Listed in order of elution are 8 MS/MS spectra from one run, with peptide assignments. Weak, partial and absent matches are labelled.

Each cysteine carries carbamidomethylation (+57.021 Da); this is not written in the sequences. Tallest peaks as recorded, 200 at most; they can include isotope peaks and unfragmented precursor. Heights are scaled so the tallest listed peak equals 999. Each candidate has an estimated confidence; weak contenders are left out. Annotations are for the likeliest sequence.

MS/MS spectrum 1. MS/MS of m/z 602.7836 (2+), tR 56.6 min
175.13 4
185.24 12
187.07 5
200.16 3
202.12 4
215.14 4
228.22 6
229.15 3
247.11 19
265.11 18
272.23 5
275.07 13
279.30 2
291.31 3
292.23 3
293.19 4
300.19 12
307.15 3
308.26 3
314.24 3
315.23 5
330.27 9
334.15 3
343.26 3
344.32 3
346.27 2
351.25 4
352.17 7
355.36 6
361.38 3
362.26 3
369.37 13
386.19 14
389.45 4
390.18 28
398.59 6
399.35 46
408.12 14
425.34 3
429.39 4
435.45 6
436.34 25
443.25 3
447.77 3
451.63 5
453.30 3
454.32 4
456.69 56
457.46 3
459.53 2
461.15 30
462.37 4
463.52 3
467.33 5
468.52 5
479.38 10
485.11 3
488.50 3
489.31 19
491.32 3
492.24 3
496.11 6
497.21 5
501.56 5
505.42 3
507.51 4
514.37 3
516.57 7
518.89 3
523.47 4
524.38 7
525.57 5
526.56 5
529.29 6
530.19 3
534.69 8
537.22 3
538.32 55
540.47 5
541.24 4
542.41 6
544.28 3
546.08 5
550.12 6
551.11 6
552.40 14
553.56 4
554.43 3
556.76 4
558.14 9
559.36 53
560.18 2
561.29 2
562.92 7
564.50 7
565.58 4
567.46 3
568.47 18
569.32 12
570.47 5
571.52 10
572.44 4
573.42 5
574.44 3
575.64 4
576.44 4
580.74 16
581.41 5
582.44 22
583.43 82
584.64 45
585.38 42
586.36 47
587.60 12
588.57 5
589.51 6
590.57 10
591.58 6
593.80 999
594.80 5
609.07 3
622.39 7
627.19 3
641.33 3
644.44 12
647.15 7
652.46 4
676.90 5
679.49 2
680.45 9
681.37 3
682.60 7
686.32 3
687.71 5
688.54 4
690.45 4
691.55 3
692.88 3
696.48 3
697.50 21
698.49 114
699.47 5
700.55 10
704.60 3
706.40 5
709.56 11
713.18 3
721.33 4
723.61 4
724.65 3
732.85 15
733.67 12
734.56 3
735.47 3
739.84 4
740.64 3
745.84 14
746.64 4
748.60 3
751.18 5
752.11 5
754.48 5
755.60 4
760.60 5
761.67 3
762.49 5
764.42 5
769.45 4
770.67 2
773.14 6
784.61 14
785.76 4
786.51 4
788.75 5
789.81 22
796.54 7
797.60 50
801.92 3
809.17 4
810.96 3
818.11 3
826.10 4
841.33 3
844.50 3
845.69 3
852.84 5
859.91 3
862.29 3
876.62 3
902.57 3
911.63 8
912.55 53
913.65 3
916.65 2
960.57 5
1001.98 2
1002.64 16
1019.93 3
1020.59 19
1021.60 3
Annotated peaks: 593.80 is prec-H2O++; 698.49 is y5; 583.43 is y4; 456.69 is y7++; 538.32 is y8++; 912.55 is y7; 797.60 is y6; 399.35 is y6++; 390.18 is b3-H2O; 436.34 is y3; 699.47 is y5 13C; 913.65 is y7 13C
Leading candidate: EYDVDFK(+8.01)DR(+10.01)
P(correct): 99%
Elemental formula: C40[13C]12H75N7[15N]6O19
Calculated monoisotopic mass: 1203.5527 Da
Backbone bonds with an ion: 6 of 8
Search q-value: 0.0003
Species: Staphylococcus aureus

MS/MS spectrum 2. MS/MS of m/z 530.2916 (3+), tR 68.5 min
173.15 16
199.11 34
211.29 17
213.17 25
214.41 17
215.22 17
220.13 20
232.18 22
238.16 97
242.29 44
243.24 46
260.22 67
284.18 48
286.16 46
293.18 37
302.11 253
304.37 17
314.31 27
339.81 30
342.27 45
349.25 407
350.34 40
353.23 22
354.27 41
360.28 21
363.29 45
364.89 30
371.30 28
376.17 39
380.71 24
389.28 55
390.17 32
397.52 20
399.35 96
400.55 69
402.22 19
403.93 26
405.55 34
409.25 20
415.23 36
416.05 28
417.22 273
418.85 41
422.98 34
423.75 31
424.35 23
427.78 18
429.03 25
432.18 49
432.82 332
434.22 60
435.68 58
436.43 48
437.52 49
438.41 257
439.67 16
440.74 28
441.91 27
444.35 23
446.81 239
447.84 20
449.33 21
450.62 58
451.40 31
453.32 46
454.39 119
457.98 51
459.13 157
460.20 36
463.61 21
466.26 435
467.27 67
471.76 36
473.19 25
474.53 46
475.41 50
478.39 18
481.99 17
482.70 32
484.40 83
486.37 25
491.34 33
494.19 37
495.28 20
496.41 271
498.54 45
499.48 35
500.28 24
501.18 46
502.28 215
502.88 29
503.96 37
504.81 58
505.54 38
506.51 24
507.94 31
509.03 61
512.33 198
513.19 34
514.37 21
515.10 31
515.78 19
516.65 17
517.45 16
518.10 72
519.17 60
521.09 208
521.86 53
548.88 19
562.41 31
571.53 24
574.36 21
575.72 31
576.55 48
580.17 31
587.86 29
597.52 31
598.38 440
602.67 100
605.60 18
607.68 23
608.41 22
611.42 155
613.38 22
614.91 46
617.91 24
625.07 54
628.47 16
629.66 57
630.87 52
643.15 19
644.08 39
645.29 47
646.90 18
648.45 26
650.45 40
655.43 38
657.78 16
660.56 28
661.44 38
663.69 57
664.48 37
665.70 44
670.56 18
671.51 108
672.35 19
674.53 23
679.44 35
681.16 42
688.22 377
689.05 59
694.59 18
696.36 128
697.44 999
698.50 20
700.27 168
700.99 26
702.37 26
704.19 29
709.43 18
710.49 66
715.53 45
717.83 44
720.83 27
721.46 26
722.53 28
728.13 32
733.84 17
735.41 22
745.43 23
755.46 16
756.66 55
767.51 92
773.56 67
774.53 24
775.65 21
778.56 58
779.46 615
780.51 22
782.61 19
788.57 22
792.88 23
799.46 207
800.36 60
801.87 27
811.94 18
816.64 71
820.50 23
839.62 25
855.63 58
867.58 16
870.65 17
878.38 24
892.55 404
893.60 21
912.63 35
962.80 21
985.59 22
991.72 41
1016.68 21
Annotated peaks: 697.44 is y6; 779.46 is b7; 598.38 is y5; 349.25 is y6++; 892.55 is b8; 496.41 is b9++; 438.41 is y4; 446.81 is b8++; 363.29 is b3; 722.53 is b6; 780.51 is b7 13C; 893.60 is b8 13C; 698.50 is y6 13C
Leading candidate: K(+8.01)IIDDEGIVCPVSK(+8.01)
P(correct): 99%
Elemental formula: C56[13C]12H117N13[15N]4O23S
Calculated monoisotopic mass: 1587.8513 Da
Backbone bonds with an ion: 6 of 13
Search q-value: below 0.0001
Species: Staphylococcus aureus

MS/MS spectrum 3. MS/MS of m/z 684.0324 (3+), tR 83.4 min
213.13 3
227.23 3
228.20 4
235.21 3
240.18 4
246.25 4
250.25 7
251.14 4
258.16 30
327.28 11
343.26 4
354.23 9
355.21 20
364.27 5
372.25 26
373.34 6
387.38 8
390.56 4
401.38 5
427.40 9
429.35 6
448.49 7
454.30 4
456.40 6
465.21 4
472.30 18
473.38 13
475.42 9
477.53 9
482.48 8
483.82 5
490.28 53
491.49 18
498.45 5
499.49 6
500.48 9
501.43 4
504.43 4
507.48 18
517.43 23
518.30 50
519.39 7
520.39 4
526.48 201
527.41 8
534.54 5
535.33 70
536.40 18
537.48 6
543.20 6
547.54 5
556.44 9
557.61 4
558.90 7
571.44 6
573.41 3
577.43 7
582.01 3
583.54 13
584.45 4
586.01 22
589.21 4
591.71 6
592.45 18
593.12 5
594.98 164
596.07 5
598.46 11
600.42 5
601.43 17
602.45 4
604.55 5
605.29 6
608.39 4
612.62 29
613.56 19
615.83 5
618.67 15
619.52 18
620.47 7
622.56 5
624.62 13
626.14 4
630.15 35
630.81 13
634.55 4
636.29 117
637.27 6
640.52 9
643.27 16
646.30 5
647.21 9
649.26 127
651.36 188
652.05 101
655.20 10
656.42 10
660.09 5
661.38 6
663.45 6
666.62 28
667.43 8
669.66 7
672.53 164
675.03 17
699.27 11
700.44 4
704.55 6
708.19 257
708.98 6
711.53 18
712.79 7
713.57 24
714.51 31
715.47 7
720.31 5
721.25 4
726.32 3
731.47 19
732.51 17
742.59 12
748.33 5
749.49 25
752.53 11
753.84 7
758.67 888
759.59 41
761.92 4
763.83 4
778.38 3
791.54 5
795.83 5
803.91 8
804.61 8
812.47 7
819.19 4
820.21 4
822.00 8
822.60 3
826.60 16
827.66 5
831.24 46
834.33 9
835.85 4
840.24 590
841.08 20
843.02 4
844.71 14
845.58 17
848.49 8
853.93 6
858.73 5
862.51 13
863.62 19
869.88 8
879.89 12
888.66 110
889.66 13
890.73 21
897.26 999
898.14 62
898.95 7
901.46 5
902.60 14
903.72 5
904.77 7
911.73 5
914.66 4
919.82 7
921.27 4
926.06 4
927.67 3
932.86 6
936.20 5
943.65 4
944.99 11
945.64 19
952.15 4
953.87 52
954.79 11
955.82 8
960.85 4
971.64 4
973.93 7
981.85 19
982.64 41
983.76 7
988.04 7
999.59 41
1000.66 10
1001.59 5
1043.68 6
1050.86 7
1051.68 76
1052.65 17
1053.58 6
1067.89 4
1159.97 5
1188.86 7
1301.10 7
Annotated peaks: 897.26 is y18++; 758.67 is y16++; 840.24 is y17++; 708.19 is y15++; 526.48 is y12++; 651.36 is y14++; 594.98 is y13++; 649.26 is y20-H2O+++; 636.29 is b6; 888.66 is y18-NH3++; 1051.68 is y12; 535.33 is b5; 953.87 is y19++; 518.30 is b5-NH3; 999.59 is b9; 258.16 is b3; 372.25 is b4; 713.57 is y8; 586.01 is y13-H2O++; 536.40 is b5 13C; 1052.65 is y12 13C; 1000.66 is b9 13C; 519.39 is b5-NH3 13C; 373.34 is b4 13C; 637.27 is b6 13C
Leading candidate: SGLNYTILHPGALTNAAGSGK(+8.01)
P(correct): 99%
Elemental formula: C83[13C]6H144N24[15N]2O29
Calculated monoisotopic mass: 2049.0735 Da
Backbone bonds with an ion: 9 of 20
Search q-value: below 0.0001
Species: Staphylococcus aureus

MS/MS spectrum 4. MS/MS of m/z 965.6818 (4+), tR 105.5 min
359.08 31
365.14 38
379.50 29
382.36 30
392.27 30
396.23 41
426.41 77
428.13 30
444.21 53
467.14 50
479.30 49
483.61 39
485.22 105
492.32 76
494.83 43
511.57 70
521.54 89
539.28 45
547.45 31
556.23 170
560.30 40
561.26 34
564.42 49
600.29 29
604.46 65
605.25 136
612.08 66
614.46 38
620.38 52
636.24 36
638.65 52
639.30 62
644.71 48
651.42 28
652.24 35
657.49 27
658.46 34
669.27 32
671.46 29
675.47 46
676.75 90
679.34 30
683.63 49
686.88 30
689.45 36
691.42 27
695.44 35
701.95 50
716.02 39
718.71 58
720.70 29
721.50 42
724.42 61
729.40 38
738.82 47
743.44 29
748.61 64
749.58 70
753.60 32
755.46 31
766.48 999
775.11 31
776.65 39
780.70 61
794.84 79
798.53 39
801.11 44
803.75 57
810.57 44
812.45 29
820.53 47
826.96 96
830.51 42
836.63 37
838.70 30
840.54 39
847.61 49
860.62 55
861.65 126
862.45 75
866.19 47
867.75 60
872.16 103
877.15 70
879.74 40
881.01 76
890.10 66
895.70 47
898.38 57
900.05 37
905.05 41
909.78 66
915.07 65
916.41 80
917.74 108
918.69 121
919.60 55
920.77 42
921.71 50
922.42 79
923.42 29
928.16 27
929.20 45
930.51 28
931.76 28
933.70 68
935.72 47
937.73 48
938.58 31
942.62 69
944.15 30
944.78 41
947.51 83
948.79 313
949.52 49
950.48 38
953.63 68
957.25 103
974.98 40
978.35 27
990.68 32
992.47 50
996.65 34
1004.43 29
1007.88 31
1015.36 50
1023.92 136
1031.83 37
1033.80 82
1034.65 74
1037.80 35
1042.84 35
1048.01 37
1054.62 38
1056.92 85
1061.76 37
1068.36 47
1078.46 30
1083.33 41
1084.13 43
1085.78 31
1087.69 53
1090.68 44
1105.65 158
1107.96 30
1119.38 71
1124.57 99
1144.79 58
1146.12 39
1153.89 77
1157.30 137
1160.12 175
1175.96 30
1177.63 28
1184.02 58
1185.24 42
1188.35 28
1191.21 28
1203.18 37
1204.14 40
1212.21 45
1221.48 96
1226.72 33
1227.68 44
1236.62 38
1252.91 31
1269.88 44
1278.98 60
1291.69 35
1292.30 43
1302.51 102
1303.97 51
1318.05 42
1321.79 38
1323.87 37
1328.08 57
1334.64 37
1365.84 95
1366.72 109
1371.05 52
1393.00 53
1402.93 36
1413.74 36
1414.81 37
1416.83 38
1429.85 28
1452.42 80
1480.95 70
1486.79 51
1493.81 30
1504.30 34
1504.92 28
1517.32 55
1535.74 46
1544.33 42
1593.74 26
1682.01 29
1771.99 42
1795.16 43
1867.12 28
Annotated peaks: no ion series assigned
Leading candidate: no confident match

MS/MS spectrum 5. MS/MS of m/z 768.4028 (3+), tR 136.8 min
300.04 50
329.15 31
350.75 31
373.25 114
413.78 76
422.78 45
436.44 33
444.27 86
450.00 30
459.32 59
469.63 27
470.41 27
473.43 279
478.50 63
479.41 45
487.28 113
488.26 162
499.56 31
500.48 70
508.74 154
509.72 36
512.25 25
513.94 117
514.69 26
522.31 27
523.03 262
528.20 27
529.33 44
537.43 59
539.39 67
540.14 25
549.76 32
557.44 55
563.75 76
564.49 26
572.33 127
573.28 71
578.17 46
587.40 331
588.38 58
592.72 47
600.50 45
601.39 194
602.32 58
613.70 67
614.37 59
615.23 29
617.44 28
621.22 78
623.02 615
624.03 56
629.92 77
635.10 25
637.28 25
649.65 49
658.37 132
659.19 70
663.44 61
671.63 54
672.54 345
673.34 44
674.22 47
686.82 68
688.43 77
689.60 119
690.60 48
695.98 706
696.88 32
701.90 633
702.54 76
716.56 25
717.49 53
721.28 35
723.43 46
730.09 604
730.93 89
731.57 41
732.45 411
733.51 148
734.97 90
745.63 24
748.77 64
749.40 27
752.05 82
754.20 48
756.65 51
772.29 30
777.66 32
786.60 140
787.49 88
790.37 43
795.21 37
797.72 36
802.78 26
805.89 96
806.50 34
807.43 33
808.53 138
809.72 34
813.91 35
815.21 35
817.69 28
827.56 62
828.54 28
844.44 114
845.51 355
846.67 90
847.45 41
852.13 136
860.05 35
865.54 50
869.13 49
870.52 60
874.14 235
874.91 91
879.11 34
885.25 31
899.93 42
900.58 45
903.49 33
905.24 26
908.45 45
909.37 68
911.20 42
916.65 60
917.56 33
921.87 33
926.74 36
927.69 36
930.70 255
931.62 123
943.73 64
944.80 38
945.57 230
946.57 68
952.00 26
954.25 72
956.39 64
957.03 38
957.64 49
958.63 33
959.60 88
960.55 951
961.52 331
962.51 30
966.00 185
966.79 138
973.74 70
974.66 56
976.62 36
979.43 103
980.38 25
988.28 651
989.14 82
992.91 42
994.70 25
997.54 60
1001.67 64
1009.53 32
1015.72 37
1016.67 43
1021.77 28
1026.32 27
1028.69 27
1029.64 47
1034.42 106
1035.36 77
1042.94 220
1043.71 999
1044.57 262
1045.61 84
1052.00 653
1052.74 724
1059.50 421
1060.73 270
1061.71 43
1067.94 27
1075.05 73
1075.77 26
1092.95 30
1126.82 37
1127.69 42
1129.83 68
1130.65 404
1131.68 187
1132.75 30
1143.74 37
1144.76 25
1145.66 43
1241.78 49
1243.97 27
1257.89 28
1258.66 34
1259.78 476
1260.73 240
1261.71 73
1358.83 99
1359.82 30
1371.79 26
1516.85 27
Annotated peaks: 960.55 is y8; 1052.00 is y18++; 988.28 is y17++; 701.90 is y18+++; 623.02 is b11++; 730.09 is b13++; 1259.78 is y11; 1059.50 is y9; 732.45 is y6; 1130.65 is y10; 845.51 is y7; 672.54 is b12++; 961.52 is y8 13C; 587.40 is b10++; 473.43 is b8++; 523.03 is b9++; 930.70 is y16++; 1260.73 is y11 13C; 874.14 is y15++; 945.57 is b8; 601.39 is y5; 1131.68 is y10 13C; 966.00 is b17++; 488.26 is y4; 733.51 is y6 13C; 786.60 is b14++; 808.53 is b7; 852.13 is b15++; 373.25 is y3; 487.28 is b13+++; 1358.83 is y12; 805.89 is y14++; 846.67 is y7 13C; 734.97 is y19+++; 444.27 is b4; 946.57 is b8 13C; 602.32 is y5 13C; 809.72 is b7 13C; 329.15 is b3; 1359.82 is y12 13C
Leading candidate: TVQDIK(+8.01)DHVEAVDIMLDAFK(+8.01)
P(correct): 99%
Elemental formula: C89[13C]12H163N21[15N]4O33S
Calculated monoisotopic mass: 2302.1850 Da
Backbone bonds with an ion: 17 of 19
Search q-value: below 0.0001
Species: Staphylococcus aureus

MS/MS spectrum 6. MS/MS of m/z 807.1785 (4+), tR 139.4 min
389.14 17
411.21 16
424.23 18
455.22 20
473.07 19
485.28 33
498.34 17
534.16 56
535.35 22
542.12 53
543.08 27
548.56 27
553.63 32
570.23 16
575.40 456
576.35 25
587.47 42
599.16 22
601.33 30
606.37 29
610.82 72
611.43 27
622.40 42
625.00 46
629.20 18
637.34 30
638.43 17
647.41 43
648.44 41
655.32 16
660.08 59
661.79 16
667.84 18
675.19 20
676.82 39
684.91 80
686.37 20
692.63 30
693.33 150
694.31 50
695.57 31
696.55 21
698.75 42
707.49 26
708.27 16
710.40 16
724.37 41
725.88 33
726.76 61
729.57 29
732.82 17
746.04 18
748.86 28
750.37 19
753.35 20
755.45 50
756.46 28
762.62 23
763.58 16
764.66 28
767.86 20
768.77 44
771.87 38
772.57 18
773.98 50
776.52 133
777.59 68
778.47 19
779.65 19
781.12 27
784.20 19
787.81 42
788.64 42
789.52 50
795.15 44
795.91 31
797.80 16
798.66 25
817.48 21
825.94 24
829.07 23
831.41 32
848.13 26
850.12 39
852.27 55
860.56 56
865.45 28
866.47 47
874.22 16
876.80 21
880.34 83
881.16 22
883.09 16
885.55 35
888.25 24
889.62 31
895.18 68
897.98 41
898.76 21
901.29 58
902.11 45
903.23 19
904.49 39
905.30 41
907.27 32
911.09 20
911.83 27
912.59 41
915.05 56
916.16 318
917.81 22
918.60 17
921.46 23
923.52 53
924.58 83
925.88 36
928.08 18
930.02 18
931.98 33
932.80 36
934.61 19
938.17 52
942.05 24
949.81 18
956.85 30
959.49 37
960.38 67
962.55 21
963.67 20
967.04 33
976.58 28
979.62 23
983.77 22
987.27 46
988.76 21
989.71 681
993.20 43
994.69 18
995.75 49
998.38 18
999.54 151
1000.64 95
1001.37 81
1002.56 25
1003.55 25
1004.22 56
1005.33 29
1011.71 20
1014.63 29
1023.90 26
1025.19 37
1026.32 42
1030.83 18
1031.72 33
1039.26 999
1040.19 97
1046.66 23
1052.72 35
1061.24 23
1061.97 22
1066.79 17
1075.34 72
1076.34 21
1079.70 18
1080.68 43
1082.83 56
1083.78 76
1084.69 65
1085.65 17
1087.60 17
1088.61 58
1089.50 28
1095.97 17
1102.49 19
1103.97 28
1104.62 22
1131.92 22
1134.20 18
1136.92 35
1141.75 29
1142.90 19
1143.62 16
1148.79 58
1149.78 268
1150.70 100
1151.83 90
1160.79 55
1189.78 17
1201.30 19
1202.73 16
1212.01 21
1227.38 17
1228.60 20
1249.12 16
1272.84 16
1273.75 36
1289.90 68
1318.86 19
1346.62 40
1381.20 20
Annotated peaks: 1039.26 is b18++; 989.71 is b17++; 575.40 is y11++; 916.16 is b16++; 1149.78 is y11; 693.33 is b18+++; 1150.70 is y11 13C; 880.34 is b15++; 924.58 is y8; 1052.72 is y10
Leading candidate: DTLIR(+10.01)HDVNEDNIDVAFVPGAFEIPLVAK(+8.01)
P(correct): 99%
Elemental formula: C133[13C]12H227N31[15N]6O45
Calculated monoisotopic mass: 3224.6836 Da
Backbone bonds with an ion: 6 of 28
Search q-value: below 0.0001
Species: Staphylococcus aureus

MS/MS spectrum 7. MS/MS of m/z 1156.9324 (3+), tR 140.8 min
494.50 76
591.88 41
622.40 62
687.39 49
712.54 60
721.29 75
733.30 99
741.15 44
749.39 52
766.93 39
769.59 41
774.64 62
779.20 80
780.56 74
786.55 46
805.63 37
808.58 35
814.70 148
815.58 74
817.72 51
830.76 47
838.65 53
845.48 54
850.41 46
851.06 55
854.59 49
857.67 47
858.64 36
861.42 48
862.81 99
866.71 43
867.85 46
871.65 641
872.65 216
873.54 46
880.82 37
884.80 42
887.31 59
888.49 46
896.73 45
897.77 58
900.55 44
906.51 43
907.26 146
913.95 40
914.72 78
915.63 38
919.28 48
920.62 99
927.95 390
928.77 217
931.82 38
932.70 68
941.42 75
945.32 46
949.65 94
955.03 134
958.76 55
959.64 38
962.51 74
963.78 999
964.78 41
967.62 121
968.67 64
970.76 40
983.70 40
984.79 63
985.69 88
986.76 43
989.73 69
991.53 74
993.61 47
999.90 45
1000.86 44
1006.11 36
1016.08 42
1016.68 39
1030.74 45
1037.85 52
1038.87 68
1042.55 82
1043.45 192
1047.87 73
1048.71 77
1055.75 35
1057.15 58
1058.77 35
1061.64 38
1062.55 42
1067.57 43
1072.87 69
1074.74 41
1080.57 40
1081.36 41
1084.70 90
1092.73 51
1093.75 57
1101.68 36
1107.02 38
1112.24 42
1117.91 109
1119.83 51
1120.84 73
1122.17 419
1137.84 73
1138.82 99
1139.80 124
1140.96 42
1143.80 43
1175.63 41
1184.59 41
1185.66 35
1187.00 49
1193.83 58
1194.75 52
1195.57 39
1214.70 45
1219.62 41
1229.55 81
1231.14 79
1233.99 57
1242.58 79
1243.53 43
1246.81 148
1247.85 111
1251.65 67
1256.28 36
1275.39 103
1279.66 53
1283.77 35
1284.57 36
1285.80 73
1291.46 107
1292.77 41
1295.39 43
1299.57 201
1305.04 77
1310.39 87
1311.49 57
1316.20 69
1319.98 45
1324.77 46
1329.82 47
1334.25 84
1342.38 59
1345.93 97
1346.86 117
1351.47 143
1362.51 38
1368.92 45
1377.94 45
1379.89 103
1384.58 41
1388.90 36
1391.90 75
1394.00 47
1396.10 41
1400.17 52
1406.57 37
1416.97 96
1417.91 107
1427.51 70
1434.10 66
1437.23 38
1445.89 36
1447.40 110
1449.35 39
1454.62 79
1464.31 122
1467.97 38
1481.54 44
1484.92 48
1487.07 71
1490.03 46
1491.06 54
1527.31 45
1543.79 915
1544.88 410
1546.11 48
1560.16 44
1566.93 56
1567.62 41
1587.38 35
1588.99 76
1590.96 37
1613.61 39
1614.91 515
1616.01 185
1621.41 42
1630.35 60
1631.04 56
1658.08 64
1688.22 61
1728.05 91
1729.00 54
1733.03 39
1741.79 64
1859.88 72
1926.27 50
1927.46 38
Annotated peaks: 963.78 is b19++; 1543.79 is y12; 871.65 is b17++; 1614.91 is y13; 1122.17 is y30-H2O+++; 1544.88 is y12 13C; 927.95 is b18++; 1616.01 is y13 13C; 814.70 is b16++; 955.03 is b19-NH3++ or b19-H2O++; 1275.39 is b24++; 920.62 is y7; 1728.05 is y14; 1084.70 is b21-H2O++; 991.53 is y8; 1729.00 is y14 13C
Leading candidate: SK(+8.01)LDFLANAPHQGVAALIAPYEYADFDQFLK(+8.01)
P(correct): 90%
Elemental formula: C150[13C]12H238N34[15N]4O46
Calculated monoisotopic mass: 3467.7736 Da
Backbone bonds with an ion: 6 of 30
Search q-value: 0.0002
Species: Staphylococcus aureus

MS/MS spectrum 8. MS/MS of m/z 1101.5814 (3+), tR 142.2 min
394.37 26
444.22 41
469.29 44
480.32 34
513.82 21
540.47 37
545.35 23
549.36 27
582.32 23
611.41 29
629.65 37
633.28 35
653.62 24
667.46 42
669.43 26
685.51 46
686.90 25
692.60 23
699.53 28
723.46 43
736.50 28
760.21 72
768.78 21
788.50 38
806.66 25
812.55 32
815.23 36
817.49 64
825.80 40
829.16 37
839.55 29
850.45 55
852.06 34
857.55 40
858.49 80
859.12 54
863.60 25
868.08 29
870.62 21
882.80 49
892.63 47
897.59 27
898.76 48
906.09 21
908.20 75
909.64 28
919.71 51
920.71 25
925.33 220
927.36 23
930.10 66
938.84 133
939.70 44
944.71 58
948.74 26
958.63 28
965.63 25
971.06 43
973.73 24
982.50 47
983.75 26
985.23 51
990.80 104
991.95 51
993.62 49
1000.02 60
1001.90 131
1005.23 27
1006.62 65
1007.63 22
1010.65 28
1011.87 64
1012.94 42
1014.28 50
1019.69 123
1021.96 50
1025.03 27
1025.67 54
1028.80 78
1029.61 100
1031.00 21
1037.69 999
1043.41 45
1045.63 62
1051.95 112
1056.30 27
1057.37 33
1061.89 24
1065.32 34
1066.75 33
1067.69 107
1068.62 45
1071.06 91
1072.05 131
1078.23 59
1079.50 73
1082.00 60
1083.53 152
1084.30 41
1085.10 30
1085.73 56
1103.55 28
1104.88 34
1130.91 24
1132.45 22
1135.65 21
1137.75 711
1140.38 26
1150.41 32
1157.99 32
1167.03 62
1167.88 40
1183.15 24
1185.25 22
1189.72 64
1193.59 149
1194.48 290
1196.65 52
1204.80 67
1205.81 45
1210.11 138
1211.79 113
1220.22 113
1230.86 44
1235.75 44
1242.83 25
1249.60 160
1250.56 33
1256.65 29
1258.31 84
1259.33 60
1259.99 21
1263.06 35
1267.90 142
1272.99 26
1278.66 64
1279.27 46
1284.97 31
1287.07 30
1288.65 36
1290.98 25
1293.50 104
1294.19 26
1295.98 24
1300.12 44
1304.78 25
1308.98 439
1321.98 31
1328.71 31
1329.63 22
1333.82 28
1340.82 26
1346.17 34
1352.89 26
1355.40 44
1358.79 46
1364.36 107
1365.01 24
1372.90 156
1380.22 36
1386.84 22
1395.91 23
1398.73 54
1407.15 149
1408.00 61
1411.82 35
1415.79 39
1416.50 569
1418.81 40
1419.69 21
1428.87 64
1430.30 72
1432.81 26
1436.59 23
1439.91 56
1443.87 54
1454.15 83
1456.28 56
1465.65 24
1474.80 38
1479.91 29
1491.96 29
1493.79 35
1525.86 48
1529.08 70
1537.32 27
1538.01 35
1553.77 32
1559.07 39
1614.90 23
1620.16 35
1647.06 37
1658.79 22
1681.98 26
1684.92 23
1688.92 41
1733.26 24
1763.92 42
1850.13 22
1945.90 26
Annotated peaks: 1037.69 is y19++; 1137.75 is y21++; 1416.50 is y26++; 1308.98 is y24++; 1194.48 is y22++; 1249.60 is y23-H2O++ or y23-NH3++; 1372.90 is y12 or y25++; 1407.15 is y26-H2O++; 938.84 is y26-H2O+++ or y26-NH3+++; 1019.69 is y29-H2O+++; 1211.79 is b12-H2O; 1051.95 is b21++; 1029.61 is b10; 1258.31 is y23++
Leading candidate: DLSGVSQTQISLPFISAGENGPLHLEVNLTR(+10.01)
P(correct): 80%
Runners-up: none of these 20%

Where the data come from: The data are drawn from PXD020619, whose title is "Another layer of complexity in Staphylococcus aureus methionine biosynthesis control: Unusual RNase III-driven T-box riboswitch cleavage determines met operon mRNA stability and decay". The analysed material came from Staphylococcus aureus subsp. aureus str. Newman. Proteins were proteolysed with trypsin. Dissociation method: CID. Fragment tolerance: 0.5 m/z.